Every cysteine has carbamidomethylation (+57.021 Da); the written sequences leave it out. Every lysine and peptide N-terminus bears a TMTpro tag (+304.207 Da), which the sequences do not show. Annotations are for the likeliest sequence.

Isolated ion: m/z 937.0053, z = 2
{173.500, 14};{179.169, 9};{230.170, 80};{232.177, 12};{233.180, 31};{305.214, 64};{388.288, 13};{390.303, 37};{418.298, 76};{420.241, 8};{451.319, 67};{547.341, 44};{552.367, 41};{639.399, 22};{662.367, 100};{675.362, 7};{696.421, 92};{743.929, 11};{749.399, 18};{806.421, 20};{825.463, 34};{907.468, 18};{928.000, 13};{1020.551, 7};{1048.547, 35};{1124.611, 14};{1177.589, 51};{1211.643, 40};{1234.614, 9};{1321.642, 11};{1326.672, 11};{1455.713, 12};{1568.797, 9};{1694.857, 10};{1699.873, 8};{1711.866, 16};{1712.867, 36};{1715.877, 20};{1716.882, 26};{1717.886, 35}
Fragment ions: 451.32 y1 +K | 552.37 y2 +T | 639.40 y3 +S | 696.42 y4 +G | 825.46 y5 +E | 1124.61 y8 +GEL | 1211.64 y9 +S | 1326.67 y10 +D | 1455.71 y11 +E | 418.30 b1 +L | 547.34 b2 +E | 662.37 b3 +D | 749.40 b4 +S | 806.42 b5 +G | 1048.55 b7 +EL | 1177.59 b8 +E | 1234.61 b9 +G | 1321.64 b10 +S | 390.30 a1 | 1020.55 a7 | 928.00 precursor-H2O²⁺ | 305.21 whole tag
Interpretation: LEDSGELEGSTK - confident
Mods: only the fixed ones; Theoretical neutral mass: 1871.9973 Da; Error: -0.7 ppm; Intensity explained: 69%; Backbone bonds with an ion: 10 of 11; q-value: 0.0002; Source protein: Protein phosphatase 1 regulatory subunit (Ppp1r12b, A6ICC9); Protein positions: 676-687; Measured neutral mass: 1871.996 Da; Residues the ladder does not order: E6-L7

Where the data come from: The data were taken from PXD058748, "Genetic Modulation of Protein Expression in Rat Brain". Taxonomy: Rattus norvegicus. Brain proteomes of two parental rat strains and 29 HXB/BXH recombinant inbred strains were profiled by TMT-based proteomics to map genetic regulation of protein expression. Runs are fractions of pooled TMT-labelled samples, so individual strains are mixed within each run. Experimental condition: material: whole brain. Enzyme: trypsin. How were the spectra acquired? On Orbitrap Fusion, using HCD.